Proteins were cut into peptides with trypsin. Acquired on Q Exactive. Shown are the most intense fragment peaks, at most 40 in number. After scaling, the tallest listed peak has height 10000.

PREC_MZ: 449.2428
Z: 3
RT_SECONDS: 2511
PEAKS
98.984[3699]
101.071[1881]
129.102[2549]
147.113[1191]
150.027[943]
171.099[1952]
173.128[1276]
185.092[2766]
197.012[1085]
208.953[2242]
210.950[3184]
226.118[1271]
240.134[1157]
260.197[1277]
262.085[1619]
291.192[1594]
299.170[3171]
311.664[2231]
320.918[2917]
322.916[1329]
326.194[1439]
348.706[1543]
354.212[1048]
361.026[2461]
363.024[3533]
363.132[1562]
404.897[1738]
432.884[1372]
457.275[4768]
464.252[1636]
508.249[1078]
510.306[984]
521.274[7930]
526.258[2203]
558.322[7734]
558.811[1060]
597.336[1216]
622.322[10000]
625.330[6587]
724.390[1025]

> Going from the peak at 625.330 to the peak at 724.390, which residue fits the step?
gap=99.060; residue=valine (V); residue mass=99.068

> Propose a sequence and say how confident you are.
DPQKGVVTGGM[+15.9949]IK (99%)

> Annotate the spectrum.
immonium Q = 101.071, y1-H2O+ = 129.102, y1+ = 147.113, a2+ = 185.092, b4-H2O++ = 226.118, y2+ = 260.197, internal GGM[+15.9949] = 262.085, y6++ = 311.664, internal PQK = 354.212, internal TGGM[+15.9949] = 363.132, y5-CH4SO+ = 457.275, y4+ = 464.252, b5-H2O+ = 508.249, y5+ = 521.274, b5+ = 526.258, y6-CH4SO+ = 558.322, y11-NH3++ = 558.811, a6+ = 597.336, y6+ = 622.322, b6+ = 625.330, b7+ = 724.390